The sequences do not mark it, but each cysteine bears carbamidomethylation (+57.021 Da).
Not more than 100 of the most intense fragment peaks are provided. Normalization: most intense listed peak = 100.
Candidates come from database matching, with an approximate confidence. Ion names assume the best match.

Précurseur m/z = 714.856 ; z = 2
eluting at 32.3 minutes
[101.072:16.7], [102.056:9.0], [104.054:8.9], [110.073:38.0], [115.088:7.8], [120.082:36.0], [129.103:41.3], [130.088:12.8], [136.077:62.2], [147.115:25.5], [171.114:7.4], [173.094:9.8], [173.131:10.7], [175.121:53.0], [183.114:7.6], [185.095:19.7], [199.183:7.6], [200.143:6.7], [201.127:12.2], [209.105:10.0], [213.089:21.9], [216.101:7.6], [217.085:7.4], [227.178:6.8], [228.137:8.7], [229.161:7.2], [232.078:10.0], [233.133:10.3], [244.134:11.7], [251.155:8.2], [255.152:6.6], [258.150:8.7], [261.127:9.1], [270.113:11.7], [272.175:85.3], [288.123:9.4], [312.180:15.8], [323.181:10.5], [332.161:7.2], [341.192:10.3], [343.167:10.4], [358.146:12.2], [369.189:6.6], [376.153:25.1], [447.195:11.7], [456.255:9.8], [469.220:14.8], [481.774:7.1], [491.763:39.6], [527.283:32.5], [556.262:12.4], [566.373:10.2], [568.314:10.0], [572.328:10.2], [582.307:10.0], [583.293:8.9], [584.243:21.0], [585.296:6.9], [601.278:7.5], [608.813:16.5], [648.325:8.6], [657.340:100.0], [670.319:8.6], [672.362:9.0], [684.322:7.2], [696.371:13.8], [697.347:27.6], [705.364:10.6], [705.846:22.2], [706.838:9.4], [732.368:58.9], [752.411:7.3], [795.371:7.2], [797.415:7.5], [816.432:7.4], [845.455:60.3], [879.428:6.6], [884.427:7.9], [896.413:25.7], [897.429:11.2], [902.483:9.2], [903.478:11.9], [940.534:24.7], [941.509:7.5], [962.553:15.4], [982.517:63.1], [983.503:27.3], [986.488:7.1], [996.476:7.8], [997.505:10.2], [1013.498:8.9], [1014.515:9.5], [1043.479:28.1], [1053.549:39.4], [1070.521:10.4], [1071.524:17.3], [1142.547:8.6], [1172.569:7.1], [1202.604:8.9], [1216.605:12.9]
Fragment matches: y10 2+ = 657.340, y7 = 982.517, imm. Y = 136.077, y6 = 845.455, y5 = 732.368, y1 = 175.121, y7 2+ = 491.763, y8 = 1053.549, imm. H = 110.073, imm. F = 120.082, y8 2+ = 527.283, b6 = 697.347, b3 = 376.153, p-H2O 2+ = 705.846, b2 = 213.089, b5 = 584.243, a2 = 185.095, y9 2+ = 608.813, y2 = 312.180, y9 = 1216.605, b3-H2O = 358.146, b4 = 447.195, int PY-CO = 233.133, y4 = 572.328, int AH = 209.105, int PYAHI = 582.307, int PY = 261.127, int HI = 251.155
Proposed peptide: DPYAHICFLHR [very high]
Elemental formula: C65H93N19O16S; Monoisotopic mass: 1427.6768 Da; Explained intensity: 49%; Backbone bonds with an ion: 9 of 10; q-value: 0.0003

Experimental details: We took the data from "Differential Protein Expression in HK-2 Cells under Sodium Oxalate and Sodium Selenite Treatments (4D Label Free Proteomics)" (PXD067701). Sample from Homo sapiens. Sample conditions: strain: HK-2; material: cells; treatment: sodium oxalate. Digestion enzyme: trypsin. Fragmentation was carried out by HCD, with Q Exactive as the instrument.